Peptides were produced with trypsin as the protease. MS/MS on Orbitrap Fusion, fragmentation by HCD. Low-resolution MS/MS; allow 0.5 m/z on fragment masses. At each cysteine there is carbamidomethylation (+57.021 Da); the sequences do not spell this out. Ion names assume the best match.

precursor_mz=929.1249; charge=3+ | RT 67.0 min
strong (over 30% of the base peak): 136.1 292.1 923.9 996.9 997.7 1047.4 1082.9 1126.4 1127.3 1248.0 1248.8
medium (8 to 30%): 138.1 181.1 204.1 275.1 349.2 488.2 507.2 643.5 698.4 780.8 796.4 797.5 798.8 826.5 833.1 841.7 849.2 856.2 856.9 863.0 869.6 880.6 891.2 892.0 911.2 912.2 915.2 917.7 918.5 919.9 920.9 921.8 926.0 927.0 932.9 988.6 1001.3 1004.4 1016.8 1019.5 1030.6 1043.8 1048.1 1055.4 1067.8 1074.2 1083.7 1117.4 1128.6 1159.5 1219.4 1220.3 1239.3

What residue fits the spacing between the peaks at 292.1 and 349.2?
Observed difference: 57.1. Matching residue: glycine (G). Residue mass: 57.0.

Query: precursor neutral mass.
2784.353 Da, the result of (m/z minus 1.00728) times 3.

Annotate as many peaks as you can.
643.5 is y6, 917.7 is y8 +HH, 1030.6 is y9 +I, 856.2 is y16 2+, 996.9 is y19 2+ +PIA, 1047.4 is y20 2+ +T, 1082.9 is y21 2+ +A, 1126.4 is y22 2+ +S, 1219.4 is y23 2+ +W, 1248.0 is y24 2+ +G, 292.1 is b2 +YQ, 349.2 is b3 +G, 1004.4 is b9, 275.1 is b2-NH3, 926.0 is b18-H2O 2+, 136.1 is Imm-Y

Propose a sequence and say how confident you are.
{"YQGWSATPIANGSLGHDIHHPRGDAK": "99%"}